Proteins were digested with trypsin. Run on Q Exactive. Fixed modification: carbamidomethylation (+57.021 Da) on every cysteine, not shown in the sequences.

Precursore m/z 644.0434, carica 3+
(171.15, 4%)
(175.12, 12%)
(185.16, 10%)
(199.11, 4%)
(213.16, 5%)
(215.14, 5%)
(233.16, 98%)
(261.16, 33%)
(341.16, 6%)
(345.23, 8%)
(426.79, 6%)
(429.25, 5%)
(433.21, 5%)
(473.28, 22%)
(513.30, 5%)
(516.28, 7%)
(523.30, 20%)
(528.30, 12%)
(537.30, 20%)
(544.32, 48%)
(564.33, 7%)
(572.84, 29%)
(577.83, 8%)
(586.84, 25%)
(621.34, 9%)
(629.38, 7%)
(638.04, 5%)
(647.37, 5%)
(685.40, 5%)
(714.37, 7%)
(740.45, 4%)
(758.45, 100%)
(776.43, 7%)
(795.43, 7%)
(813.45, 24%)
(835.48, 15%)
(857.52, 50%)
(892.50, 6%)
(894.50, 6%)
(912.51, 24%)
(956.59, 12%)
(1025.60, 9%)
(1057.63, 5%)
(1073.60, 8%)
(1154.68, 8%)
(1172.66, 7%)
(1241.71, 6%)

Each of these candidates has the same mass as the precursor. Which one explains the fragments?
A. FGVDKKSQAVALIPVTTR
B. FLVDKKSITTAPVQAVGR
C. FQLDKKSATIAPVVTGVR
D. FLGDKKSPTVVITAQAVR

D = FLGDKKSPTVVITAQAVR. Matched ions (b and y): 1 for A, 4 for B, 1 for C and 18 for D.

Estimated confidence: high
Fragment matches:
y1	175.12
y3	345.23
y4	473.28
y5	544.32
y7	758.45
y8	857.52
y9	956.59
y10	1057.63
y11	1154.68
y12	1241.71
y16 2+	835.48
b2	261.16
b4	433.21
b7	776.43
b10	1073.60
b10 2+	537.30
b11	1172.66
b11 2+	586.84
b10-H2O 2+	528.30
b11-H2O 2+	577.83
a2	233.16
prec-H2O 3+	638.04
internal VI-CO	185.16
internal PT	199.11
internal VI	213.16
internal IT	215.14
internal GDKK	429.25